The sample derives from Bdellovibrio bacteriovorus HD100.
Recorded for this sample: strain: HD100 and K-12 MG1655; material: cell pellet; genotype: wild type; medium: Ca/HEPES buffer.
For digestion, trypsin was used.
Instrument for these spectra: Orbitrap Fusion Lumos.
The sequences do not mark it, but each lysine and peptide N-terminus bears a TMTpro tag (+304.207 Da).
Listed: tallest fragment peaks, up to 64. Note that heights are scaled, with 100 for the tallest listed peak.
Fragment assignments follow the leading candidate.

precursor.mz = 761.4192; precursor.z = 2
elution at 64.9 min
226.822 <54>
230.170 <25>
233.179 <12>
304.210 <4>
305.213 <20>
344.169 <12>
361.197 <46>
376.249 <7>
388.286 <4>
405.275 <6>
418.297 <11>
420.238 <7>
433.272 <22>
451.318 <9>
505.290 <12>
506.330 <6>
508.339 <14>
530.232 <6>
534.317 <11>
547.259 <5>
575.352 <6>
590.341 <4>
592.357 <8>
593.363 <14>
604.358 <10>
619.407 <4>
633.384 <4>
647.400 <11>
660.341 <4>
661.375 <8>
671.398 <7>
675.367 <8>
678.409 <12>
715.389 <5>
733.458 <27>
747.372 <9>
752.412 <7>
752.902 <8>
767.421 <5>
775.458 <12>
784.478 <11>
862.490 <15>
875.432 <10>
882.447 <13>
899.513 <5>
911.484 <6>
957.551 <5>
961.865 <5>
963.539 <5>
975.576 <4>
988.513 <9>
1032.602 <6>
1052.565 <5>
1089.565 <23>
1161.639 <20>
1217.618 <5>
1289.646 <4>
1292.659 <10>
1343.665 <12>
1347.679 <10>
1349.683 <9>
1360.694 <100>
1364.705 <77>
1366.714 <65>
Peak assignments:
y_2 +WR	361.197
y_4 +GE	547.259
y_5 +L	660.341
y_6 +S	747.372
y_7 +Q	875.432
y_8 +I	988.513
y_9 +T	1089.565
b_1 +Q	433.272
b_2 +T	534.317
b_3 +I	647.400
b_4 +Q	775.458
b_5 +S	862.490
b_6 +L	975.576
b_7 +G	1032.602
b_8 +E	1161.639
y_2-NH3	344.169
y_4-NH3	530.232
b_6-H2O	957.551
a_1	405.275
a_2	506.330
a_3	619.407
p-H2O^2	752.412
p-NH3^2	752.902
intact tag	305.213
Peptide candidates: {"QTIQSLGEWR": "99%"}
PTMs: only the fixed ones; Chemical formula: C61[13C]7H109N17[15N]2O20; Monoisotopic mass: 1520.8272 Da; Precursor mass error: -2.2 ppm; Share of listed intensity explained: 31%; Cleavages seen: 8 of 9; Protein match: Uncharacterized protein (Bd2492, Q6MKB3); Taxon: Bdellovibrio bacteriovorus; Measured neutral mass: 1520.824 Da